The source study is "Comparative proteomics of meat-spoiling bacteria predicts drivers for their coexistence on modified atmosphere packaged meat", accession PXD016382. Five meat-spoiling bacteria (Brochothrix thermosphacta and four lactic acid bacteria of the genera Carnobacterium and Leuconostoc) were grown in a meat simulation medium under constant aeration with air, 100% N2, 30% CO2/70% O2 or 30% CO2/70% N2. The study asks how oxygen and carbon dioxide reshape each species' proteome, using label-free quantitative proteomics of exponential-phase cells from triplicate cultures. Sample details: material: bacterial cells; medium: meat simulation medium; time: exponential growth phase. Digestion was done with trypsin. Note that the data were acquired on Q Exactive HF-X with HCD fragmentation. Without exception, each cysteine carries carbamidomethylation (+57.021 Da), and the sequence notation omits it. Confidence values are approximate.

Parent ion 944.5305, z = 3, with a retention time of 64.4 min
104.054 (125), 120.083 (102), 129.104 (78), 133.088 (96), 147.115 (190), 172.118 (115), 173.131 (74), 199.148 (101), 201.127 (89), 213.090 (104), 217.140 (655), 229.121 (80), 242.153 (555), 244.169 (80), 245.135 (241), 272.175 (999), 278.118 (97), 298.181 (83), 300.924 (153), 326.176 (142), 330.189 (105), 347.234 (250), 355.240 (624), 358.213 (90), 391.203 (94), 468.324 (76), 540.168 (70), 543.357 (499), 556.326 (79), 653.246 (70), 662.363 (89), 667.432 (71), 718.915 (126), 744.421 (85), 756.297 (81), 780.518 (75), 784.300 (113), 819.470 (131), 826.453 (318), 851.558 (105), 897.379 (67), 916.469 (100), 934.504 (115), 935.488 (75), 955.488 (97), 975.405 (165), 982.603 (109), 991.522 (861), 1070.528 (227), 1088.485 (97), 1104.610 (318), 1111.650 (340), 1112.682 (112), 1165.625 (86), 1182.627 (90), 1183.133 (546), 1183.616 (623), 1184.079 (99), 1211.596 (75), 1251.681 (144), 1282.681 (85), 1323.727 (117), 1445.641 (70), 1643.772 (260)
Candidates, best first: {"RVAIAGVLAMEPDILVLDEPTAGLDPR": "fairly high"}
Matched intensity: 40%
Protein match: Energy-coupling factor transporter ATP-binding protein EcfA2 (ecfAB, A0A1D2KUS5)
Residues: 153-179
Residues whose order the peaks leave open: R1-V7, P12-D13, P20-D25, P26-R27
Peak identities:
104.054  imm. M
242.153  int. IAG
272.175  y2
326.176  int. PDI
355.240  int. VAIA
556.326  b11++
662.363  b13++
667.432  b7
718.915  b14++
780.518  b8
826.453  y8
851.558  b9
955.488  y9
982.603  b10
1070.528  y10
1111.650  b11
1183.616  y11
1282.681  y12
1323.727  b13